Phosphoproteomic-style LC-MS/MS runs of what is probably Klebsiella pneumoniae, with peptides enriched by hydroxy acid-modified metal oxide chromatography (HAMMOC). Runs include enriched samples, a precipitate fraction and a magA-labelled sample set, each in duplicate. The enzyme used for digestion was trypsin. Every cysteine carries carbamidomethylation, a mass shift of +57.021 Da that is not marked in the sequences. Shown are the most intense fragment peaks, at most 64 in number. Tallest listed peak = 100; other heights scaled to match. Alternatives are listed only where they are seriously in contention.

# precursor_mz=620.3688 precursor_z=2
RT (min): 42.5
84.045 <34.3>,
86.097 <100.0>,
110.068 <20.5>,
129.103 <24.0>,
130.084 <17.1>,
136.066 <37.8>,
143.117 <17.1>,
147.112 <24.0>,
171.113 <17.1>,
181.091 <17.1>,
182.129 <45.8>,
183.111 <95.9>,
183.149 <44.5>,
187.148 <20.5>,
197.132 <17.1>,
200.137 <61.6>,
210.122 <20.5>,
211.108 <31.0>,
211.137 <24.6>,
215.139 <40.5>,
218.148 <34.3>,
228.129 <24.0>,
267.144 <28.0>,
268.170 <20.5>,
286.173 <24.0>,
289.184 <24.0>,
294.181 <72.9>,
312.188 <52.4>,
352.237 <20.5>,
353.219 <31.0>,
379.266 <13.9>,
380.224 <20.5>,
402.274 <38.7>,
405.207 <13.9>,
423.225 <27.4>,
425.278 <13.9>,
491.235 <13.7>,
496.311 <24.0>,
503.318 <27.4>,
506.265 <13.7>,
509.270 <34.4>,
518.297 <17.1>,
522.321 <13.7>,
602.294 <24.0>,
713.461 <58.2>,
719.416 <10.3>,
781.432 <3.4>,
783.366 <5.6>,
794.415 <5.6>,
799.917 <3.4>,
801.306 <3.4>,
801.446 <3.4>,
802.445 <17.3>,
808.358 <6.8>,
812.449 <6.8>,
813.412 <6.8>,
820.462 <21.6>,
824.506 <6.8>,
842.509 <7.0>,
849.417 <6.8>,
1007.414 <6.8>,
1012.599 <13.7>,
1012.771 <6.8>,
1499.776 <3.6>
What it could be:
- QVGLEPITLAAK	high
Calculated monoisotopic mass: 1238.7234 Da
Intensity explained: 55%
Bonds covered: 8 of 11
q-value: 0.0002
Observed mass: 1238.723 Da
Marked peaks: 84.045: E-H2O immonium; 86.097: L/I immonium; 129.103: y1-H2O; 130.084: y1-NH3; 147.112: y1; 200.137: a2; 210.122: b2-H2O; 211.108: b2-NH3; 218.148: y2; 228.129: b2; 267.144: b3-H2O; 286.173: int. TLA; 289.184: y3; 294.181: int. PIT-H2O; 312.188: int. PIT; 380.224: b4-H2O; 402.274: y4; 425.278: int. PITL; 496.311: int. PITLA; 503.318: y5; 509.270: b5-H2O; 713.461: y7; 719.416: b7-H2O; 820.462: b8-H2O; 824.506: y8-H2O; 842.509: y8; 1012.599: y10